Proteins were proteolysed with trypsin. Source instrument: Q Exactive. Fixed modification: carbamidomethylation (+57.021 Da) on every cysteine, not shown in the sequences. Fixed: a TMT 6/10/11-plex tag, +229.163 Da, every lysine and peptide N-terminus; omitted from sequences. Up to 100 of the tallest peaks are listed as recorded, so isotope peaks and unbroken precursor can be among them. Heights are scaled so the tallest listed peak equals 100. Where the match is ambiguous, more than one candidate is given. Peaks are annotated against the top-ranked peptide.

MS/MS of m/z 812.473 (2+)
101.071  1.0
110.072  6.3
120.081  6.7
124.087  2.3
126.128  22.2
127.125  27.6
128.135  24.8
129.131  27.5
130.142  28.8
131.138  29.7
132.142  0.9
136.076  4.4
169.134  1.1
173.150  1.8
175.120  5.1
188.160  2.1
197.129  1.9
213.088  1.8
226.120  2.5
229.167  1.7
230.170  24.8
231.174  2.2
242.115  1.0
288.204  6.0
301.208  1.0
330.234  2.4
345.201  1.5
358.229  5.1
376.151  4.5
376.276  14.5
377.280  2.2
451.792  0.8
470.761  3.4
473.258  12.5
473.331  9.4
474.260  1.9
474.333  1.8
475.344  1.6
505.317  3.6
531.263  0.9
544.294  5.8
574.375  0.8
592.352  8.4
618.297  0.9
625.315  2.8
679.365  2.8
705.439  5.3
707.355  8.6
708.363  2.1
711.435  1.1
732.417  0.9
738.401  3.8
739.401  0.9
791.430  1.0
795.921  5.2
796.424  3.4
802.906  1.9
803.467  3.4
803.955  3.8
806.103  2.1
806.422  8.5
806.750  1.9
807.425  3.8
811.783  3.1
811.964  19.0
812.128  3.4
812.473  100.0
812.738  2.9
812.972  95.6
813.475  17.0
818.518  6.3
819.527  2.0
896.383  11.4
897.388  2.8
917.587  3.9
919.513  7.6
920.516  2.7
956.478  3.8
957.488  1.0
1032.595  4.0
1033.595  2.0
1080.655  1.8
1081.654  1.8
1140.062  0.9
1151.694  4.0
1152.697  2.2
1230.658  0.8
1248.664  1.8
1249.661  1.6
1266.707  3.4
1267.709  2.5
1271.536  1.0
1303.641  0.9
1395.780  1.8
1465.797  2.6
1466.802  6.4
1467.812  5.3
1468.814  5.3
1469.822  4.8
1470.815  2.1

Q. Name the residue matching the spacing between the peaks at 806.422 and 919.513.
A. Gap 113.091: leucine or isoleucine (L/I), residue mass 113.084.

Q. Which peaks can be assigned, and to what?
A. 101.071 imm(Q) | 126.128 reporter | 127.125 reporter | 128.135 reporter | 129.131 reporter | 130.142 reporter | 131.138 reporter | 132.142 reporter isotope | 136.076 imm(Y) | 230.170 whole tag | 231.174 whole tag isotope | 330.234 a1+ | 358.229 b1+ | 376.276 y1+ | 377.280 y1+ isotope | 473.258 b2+ | 474.260 b2+ isotope | 505.317 y2+ | 544.294 b3+ | 592.352 y3+ | 679.365 a4+ | 705.439 y4+ | 707.355 b4+ | 708.363 b4+ isotope | 803.467 precursor-H2O++ | 803.955 precursor-NH3++ | 806.422 b5+ | 807.425 b5+ isotope | 812.473 precursor++ | 812.972 precursor++ isotope | 813.475 precursor++ 2nd isotope | 818.518 y5+ | 819.527 y5+ isotope | 917.587 y6+ | 919.513 b6+ | 920.516 b6+ isotope | 1032.595 b7+ | 1033.595 b7+ isotope | 1080.655 y7+ | 1081.654 y7+ isotope | 1151.694 y8+ | 1152.697 y8+ isotope | 1230.658 b9-H2O+ | 1248.664 b9+ | 1249.661 b9+ isotope | 1266.707 y9+ | 1267.709 y9+ isotope

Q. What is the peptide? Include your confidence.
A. QDAYVLLSEK, probability 0.99

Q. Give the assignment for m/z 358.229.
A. The peak at m/z 358.229 comes from b1+, that is, the first residue (Q), charge 1+.